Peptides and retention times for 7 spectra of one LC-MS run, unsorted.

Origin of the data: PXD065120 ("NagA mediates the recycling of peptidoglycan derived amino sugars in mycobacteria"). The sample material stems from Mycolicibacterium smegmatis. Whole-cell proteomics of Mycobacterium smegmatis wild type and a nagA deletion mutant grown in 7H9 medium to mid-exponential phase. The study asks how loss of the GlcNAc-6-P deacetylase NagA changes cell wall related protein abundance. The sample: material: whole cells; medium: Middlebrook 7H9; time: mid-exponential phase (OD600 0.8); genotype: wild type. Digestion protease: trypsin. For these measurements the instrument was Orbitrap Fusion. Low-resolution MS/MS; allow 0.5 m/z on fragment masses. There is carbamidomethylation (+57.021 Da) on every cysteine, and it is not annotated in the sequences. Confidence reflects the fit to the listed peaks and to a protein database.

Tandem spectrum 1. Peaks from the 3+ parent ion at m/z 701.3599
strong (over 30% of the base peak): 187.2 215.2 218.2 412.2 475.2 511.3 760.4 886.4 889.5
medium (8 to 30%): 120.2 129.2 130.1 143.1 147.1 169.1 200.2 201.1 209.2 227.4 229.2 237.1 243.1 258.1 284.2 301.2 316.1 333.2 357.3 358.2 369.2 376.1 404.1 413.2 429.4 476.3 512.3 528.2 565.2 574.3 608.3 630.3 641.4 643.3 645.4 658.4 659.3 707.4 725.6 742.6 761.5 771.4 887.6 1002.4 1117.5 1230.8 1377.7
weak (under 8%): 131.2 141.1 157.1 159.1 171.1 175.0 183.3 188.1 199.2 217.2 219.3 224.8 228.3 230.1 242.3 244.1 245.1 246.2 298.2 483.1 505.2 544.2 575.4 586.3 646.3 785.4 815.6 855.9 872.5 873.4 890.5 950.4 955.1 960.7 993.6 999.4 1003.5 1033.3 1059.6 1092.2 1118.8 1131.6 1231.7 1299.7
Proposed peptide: TLPADQVFLDLEDAVAADAK (99%)
Peak identities:
mz,ion
120.2,F immonium
129.2,y1-H2O
147.1,y1
187.2,a2
200.2,y2-H2O
201.1,y2-NH3
215.2,b2
218.2,y2
284.2,a3
333.2,y3
404.1,y4
475.2,y5
476.3,y5 M+1
574.3,y6
575.4,y6 M+1
608.3,b6-H2O
645.4,y7
646.3,y7 M+1
707.4,b7-H2O
725.6,b7
760.4,y8
761.5,y8 M+1
872.5,b8
873.4,b8 M+1
889.5,y9
890.5,y9 M+1
1002.4,y10
1003.5,y10 M+1
1117.5,y11
1230.8,y12
1231.7,y12 M+1
1377.7,y13
RT: 107.8 min

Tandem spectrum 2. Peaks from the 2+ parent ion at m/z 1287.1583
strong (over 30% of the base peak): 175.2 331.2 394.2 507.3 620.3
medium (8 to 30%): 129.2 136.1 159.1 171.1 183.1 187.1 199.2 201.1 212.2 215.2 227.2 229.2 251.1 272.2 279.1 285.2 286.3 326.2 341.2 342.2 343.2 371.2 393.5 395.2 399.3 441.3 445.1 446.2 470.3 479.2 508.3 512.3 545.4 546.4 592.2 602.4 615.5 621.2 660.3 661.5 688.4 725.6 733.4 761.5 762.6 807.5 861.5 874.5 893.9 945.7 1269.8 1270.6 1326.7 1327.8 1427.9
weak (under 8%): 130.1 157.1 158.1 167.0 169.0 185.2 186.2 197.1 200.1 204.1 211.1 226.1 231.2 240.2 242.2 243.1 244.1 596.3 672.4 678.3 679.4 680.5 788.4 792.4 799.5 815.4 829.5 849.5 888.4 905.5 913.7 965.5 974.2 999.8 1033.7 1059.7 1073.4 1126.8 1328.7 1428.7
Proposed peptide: DYDIIIGDLQTGPLNAITDVDGVR (99%)
Peak identities:
mz,ion
136.1,Y immonium
157.1,y1-H2O
158.1,y1-NH3
175.2,y1
251.1,a2
279.1,b2
331.2,y3
394.2,b3
395.2,b3 M+1
479.2,a4
507.3,b4
508.3,b4 M+1
545.4,y5
546.4,y5 M+1
602.4,b5-H2O
620.3,b5
621.2,b5 M+1
660.3,y6
733.4,b6
761.5,y7
762.6,y7 M+1
874.5,y8
888.4,b8-NH3
905.5,b8
945.7,y9
1059.7,y10
1269.8,y12
1270.6,y12 M+1
1326.7,y13
1327.8,y13 M+1
1427.9,y14
1428.7,y14 M+1
RT: 108.7 min

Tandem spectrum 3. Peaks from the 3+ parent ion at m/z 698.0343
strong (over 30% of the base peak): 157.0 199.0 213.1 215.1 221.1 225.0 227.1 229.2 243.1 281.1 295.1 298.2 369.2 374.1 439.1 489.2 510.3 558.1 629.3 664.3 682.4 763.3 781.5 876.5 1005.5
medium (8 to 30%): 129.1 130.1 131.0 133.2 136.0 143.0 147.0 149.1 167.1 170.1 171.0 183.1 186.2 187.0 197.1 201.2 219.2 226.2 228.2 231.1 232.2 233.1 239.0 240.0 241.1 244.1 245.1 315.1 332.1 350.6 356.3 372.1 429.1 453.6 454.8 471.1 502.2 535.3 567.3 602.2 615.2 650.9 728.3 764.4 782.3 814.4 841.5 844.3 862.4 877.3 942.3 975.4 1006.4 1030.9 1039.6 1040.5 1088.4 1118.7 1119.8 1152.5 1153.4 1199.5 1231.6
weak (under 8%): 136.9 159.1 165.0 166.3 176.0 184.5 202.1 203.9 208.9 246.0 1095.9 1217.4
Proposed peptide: LVPEALM(ox)AVIEEVTAAYEK (99%)
Peak identities:
mz,ion
129.1,y1-H2O
136.0,Y immonium
147.0,y1
213.1,b2
439.1,y3
471.1,b9++
510.3,y4 or b5
682.4,y6
781.5,y7
782.3,y7 M+1
841.5,b8
1039.6,y9
1152.5,y10
1153.4,y10 M+1
RT: 111.6 min

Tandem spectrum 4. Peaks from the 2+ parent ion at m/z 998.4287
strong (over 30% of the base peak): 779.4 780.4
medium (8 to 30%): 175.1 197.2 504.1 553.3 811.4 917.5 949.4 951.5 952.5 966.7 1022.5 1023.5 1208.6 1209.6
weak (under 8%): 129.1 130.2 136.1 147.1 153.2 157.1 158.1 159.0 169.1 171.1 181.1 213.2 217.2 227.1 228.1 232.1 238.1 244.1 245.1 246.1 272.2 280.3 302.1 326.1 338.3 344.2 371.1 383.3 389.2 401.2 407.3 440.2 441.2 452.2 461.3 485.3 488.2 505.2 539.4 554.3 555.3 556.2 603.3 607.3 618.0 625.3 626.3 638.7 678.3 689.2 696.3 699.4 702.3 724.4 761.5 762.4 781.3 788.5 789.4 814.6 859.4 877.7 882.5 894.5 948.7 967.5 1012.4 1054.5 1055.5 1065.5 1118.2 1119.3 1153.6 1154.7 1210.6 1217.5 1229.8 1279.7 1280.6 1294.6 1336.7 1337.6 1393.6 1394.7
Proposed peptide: VPM(ox)GSDGGAWAGDPETNYR (99%)
Peak identities:
mz,ion
136.1,Y immonium
159.0,W immonium
169.1,a2
175.1,y1
197.2,b2
326.1,b3-H2O
338.3,y2
344.2,b3
383.3,b4-H2O
401.2,b4
452.2,y3
488.2,b5
553.3,y4
603.3,b6
762.4,y6-NH3
779.4,y6
780.4,y6 M+1
788.5,b9
894.5,y7
951.5,y8
952.5,y8 M+1
1022.5,y9
1023.5,y9 M+1
1208.6,y10
1209.6,y10 M+1
1217.5,b13
1279.7,y11
1280.6,y11 M+1
1336.7,y12
1337.6,y12 M+1
1393.6,y13
1394.7,y13 M+1
RT: 47.9 min

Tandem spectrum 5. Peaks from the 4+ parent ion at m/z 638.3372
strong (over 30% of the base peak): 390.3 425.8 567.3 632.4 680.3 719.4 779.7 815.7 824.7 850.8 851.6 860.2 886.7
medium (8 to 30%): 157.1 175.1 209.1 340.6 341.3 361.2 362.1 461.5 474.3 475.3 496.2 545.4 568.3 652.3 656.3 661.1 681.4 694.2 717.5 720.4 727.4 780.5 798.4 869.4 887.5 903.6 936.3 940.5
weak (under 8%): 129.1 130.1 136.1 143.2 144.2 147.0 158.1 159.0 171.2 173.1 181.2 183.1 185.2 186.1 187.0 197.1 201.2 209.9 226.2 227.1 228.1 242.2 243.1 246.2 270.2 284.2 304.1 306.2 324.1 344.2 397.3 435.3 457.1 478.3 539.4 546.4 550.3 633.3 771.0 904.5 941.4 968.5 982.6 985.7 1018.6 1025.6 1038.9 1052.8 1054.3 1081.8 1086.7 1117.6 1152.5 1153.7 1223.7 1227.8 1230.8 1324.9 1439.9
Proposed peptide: HADTAALVAAAGDRLVDAISSAIGER (99%)
Peak identities:
mz,ion
157.1,y1-H2O
175.1,y1
209.1,b2
284.2,b6++
304.1,y2
306.2,b3-H2O
324.1,b3
340.6,b7++
344.2,y3-NH3
361.2,y3
362.1,y3 M+1
390.3,b8++
425.8,b9++
461.5,b10++
474.3,y4
475.3,y4 M+1
478.3,b5-H2O
496.2,b5
545.4,y5
546.4,y5 M+1
567.3,b6
568.3,b6 M+1
632.4,y6
633.3,y6 M+1
661.1,b14++
680.3,b7
681.4,b7 M+1
694.2,y13++
717.5,b15++
719.4,y7
720.4,y7 M+1
771.0,y15-H2O++
779.7,y15++
815.7,y16++
824.7,b17++
850.8,y17++
860.2,b18++
886.7,y18++
903.6,y9
904.5,y9 M+1
936.3,y19++
1018.6,y10
1117.6,y11
1230.8,y12
RT: 105.2 min

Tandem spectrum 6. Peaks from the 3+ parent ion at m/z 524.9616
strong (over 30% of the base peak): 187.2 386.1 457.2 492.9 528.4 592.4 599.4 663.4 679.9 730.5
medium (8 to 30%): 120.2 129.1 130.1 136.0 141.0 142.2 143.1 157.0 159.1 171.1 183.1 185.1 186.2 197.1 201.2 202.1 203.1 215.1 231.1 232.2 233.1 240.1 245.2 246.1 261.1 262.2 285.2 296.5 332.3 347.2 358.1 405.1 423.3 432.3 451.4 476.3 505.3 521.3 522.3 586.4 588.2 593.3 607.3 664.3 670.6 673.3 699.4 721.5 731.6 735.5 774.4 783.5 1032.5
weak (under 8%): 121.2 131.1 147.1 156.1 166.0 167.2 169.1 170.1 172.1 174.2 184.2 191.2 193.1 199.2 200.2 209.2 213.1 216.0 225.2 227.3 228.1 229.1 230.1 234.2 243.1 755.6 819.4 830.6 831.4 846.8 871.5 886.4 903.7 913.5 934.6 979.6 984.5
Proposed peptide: ITGLREEGGALTLSR (99%)
Peak identities:
mz,ion
157.0,y1-H2O
187.2,a2
197.1,b2-H2O
215.1,b2
262.2,y2
358.1,y3-NH3
457.2,b9++
476.3,y4
492.9,b10++
679.9,y13++
730.5,y14++
774.4,y8
913.5,b9
984.5,b10
1032.5,y10
RT: 44.2 min

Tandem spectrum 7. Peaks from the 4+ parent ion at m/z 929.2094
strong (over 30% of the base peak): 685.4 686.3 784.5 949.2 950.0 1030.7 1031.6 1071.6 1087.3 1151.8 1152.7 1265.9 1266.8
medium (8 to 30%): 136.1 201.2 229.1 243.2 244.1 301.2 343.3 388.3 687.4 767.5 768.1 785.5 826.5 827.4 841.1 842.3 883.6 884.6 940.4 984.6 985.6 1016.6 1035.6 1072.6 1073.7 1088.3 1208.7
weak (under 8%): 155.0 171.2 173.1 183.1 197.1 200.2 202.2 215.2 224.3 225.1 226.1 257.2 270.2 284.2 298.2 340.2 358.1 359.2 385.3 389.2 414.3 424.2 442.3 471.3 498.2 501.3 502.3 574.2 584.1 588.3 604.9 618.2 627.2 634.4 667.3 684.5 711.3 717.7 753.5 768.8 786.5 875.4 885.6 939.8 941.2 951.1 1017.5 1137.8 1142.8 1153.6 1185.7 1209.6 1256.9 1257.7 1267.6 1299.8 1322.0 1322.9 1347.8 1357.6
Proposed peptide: AQGMWHDPEREPVFSEYLELDLSTVVPSISGPK (99%)
Peak identities:
mz,ion
136.1,Y immonium
183.1,b2-NH3
200.2,b2
229.1,a3
244.1,y2
257.2,b3
284.2,y3-NH3
301.2,y3
343.3,y7++
388.3,y4
389.2,y4 M+1
442.3,y9++
501.3,y5
574.2,b5
588.3,y6
604.9,b10++
685.4,y7
686.3,y7 M+1
711.3,b6
767.5,y8-NH3 or b13++
768.1,b19+++
784.5,y8
785.5,y8 M+1
826.5,b7
827.4,b7 M+1
841.1,b14++
883.6,y9
884.6,b15++
949.2,b16++
984.6,y10
985.6,y10 M+1
1030.7,b17++
1071.6,y11
1072.6,y11 M+1
1087.3,b18++
1151.8,b19++
1265.9,b21++
1299.8,y13
RT: 104.1 min